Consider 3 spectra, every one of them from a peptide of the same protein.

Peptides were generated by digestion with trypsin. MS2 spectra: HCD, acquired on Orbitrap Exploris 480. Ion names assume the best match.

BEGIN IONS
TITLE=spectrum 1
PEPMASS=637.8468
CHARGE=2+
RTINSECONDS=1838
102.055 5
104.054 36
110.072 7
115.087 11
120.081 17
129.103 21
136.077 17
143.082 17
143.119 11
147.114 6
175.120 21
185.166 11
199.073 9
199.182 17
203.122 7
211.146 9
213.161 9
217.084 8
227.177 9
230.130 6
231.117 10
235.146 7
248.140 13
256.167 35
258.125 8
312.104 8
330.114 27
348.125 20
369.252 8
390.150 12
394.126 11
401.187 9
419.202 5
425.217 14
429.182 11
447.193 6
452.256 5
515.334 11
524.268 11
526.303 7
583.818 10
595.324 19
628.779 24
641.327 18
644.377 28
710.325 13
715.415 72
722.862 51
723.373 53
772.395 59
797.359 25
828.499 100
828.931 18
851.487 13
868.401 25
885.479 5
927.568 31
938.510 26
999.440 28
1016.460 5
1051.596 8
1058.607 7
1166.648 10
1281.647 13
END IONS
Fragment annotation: {"175.120": "y(1)", "515.334": "y(4)", "644.377": "y(5)", "715.415": "y(6)", "828.499": "y(7)", "927.568": "y(8)", "1058.607": "y(9)", "217.084": "b(2)", "348.125": "b(3)", "447.193": "b(4)", "199.073": "b(2)-18", "330.114": "b(3)-18", "429.182": "b(4)-18", "102.055": "a(1)", "419.202": "a(4)", "104.054": "imm M"}
Putative peptide: ESMVLAEQVLR
Confidence in the match: near certain, 99%
Probable co-eluting peptide: QFMASWYGER [z=2] - y(5) 710.325, y(6) 797.359, y(7) 868.401, y(8) 999.440

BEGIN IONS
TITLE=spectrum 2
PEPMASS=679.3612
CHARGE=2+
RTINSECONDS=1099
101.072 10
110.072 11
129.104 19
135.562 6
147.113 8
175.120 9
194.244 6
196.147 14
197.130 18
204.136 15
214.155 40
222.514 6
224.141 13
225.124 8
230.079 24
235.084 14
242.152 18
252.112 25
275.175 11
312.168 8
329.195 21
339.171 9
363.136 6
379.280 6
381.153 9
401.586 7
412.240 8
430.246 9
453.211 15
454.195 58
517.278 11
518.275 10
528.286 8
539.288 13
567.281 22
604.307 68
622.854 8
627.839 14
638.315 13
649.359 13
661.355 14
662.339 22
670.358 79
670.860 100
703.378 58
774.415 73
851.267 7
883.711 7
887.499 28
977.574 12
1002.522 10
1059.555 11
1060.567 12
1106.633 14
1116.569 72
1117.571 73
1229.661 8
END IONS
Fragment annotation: {"175.120": "y(1)", "329.195": "y(3)", "430.246": "y(4)", "517.278": "y(5)", "604.307": "y(6)", "703.378": "y(7)", "774.415": "y(8)", "887.499": "y(9)", "1002.522": "y(10)", "1059.555": "y(11)", "1116.569": "y(12)", "1229.661": "y(13)", "242.152": "b(2)", "312.168": "y(3)-17", "224.141": "b(2)-18", "225.124": "b(2)-17", "339.171": "b(4)-17", "453.211": "b(5)-18", "454.195": "b(5)-17", "567.281": "b(6)-17", "638.315": "b(7)-17", "101.072": "a(1)", "214.155": "a(2)", "670.358": "precursor-18(2+)", "230.079": "GGD internal", "670.860": "precursor-18(2+)+i", "1060.567": "y(11)+i", "1117.571": "y(12)+i"}
Putative peptide: QLGGDIAVSSTPGR
Confidence in the match: near certain, 99%

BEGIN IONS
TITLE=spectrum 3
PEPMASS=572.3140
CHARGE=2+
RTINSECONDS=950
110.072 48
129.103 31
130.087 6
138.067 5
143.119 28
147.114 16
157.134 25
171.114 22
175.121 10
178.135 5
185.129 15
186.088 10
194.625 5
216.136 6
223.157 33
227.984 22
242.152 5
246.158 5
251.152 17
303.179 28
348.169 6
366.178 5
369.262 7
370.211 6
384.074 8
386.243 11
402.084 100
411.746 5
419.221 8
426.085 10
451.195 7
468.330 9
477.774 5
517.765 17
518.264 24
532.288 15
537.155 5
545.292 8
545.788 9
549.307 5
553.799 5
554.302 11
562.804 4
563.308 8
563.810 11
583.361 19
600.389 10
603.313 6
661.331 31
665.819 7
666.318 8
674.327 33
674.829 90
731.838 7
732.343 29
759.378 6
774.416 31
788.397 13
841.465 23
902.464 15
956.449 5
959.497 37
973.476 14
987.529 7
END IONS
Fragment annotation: {"175.121": "y(1)", "246.158": "y(2)", "303.179": "y(3)", "532.288": "y(5)", "661.331": "y(6)", "774.416": "y(7)", "959.497": "y(9)", "185.129": "b(2)", "242.152": "b(3)", "370.211": "b(4)", "157.134": "a(2)", "563.308": "precursor-18(2+)", "563.810": "precursor-18(2+)+i"}
Putative peptide: ALGQIETQGAR
Confidence in the match: near certain, 99%

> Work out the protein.
histidine kinase (C3Y92_18475, A0A4P6HPS8, Solidesulfovibrio carbinolicus).

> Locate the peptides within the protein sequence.
ESMVLAEQVLR (75-85), ALGQIETQGAR (138-148), QLGGDIAVSSTPGR (291-304).

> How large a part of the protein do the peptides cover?
The peptides include 36 of the 318 residues of the protein (11%).